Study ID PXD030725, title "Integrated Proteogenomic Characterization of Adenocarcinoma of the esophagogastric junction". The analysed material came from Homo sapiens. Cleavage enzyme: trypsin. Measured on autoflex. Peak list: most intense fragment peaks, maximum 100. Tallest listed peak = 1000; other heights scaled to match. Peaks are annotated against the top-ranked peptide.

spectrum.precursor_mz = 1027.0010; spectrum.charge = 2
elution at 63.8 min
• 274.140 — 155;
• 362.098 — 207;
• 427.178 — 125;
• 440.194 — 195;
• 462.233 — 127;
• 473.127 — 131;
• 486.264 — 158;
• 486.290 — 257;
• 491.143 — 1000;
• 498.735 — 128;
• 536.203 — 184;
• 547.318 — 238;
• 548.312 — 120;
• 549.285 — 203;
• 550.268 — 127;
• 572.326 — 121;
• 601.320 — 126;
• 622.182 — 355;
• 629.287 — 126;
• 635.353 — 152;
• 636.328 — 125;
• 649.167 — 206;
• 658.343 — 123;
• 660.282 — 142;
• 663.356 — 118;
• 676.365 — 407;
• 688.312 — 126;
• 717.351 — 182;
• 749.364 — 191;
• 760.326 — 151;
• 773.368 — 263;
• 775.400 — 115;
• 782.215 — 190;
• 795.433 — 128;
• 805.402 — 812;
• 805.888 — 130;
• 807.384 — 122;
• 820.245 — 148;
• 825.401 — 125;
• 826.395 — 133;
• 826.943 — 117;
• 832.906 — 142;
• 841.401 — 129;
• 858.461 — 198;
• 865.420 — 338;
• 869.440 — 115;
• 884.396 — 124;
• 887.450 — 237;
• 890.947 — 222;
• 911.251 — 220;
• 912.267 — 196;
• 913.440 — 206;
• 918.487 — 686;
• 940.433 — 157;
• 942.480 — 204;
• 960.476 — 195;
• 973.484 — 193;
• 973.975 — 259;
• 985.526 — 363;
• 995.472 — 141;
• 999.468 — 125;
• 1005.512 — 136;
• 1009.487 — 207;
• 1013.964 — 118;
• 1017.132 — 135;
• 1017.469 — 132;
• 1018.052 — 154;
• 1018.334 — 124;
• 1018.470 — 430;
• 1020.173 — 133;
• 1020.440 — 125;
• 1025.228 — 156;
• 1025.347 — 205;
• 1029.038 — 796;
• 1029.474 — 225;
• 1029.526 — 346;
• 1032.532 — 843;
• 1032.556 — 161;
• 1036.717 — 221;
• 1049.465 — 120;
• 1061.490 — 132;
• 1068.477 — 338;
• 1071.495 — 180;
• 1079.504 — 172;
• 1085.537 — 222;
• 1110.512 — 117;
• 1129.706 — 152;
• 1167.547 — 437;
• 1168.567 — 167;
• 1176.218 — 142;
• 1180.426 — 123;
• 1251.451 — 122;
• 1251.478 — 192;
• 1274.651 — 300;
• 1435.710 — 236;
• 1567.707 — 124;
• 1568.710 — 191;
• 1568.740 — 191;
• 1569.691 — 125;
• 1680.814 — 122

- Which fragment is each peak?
  y5 549.285
y7 825.401
y8 940.433
y9 1068.477
y10 1167.547
y14 1567.707
y15 1680.814
b3 274.140
b5 486.290
b6 601.320
b8 773.368
b10 985.526
y7-18 807.384
precursor-17^2 1018.470
y14 isotope 1568.710

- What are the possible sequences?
  * SSVVLDDGLVQDEFSESVK (very strong)

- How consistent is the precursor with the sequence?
  The computed m/z is 1027.0022; the error is therefore -1.2 ppm.